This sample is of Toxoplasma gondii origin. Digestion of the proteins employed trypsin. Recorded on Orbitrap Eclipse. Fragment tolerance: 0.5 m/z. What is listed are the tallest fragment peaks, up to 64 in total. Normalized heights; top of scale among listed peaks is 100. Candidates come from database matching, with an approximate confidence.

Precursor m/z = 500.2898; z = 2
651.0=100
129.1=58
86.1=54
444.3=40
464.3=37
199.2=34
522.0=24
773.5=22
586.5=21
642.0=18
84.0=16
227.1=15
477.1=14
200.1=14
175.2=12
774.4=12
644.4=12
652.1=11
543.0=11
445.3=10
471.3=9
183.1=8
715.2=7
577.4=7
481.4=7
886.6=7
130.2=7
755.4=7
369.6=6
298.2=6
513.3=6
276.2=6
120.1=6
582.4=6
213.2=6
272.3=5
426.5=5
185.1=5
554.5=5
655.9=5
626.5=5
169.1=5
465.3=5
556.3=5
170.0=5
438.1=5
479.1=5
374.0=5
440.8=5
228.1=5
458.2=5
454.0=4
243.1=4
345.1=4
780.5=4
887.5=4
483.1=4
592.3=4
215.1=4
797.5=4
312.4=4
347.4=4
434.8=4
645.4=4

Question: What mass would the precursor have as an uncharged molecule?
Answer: The value is 998.565 Da, the product of (m/z − 1.00728) and 2.

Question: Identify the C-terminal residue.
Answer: The residue is lysine (K).

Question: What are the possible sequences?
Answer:
1. LLETVPAEK (0.99)

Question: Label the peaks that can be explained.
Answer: [(276.2, "y2"), (444.3, "y4"), (272.3, "y5++"), (644.4, "y6"), (773.5, "y7"), (886.6, "y8"), (227.1, "b2"), (129.1, "y1-H2O"), (626.5, "y6-H2O"), (755.4, "y7-H2O"), (199.2, "a2"), (445.3, "y4 isotope"), (645.4, "y6 isotope"), (774.4, "y7 isotope"), (887.5, "y8 isotope")]